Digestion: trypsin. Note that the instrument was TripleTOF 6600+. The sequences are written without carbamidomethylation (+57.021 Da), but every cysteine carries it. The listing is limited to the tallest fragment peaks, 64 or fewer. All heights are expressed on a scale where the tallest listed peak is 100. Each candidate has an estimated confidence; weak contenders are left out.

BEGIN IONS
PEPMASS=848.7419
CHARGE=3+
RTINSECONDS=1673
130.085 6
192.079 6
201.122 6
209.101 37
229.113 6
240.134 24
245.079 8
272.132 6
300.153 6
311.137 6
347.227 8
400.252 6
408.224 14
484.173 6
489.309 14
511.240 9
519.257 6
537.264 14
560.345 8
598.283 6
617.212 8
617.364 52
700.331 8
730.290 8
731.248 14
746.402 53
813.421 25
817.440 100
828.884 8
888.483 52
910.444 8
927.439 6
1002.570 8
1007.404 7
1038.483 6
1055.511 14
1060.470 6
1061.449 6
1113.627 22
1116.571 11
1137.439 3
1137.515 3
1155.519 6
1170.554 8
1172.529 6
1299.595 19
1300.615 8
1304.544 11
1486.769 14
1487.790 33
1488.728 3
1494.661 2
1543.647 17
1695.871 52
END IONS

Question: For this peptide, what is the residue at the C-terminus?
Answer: Lysine, K.

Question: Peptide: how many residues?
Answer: Residue count: 24.

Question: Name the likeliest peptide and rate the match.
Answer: (-17.03)-QKPAEYLNQDEEDLAAEGAAASLK
Est. probability: 0.99

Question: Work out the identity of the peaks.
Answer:
mz,ion
817.440,y9
746.402,y8
617.364,y7
888.483,y10
813.421,b7
240.134,b2
1299.595,b11
1543.647,b13
537.264,b5
408.224,b4
489.309,y5
1055.511,b9
1116.571,y12
700.331,b6
245.079,internal DE
347.227,y3
560.345,y6
828.884,b14^2
910.444,b8-17
1170.554,b10
130.085,y1-17
201.122,y4-17^2
300.153,internal DLA
400.252,y4-18
519.257,b5-18
927.439,b8
1038.483,b9-17
1060.470,y20-17^2

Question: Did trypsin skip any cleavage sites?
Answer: There are none.

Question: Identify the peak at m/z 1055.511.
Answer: The identity of the m/z 1055.511 peak is b9: the first 9 residues (QKPAEYLNQ), charge 1+.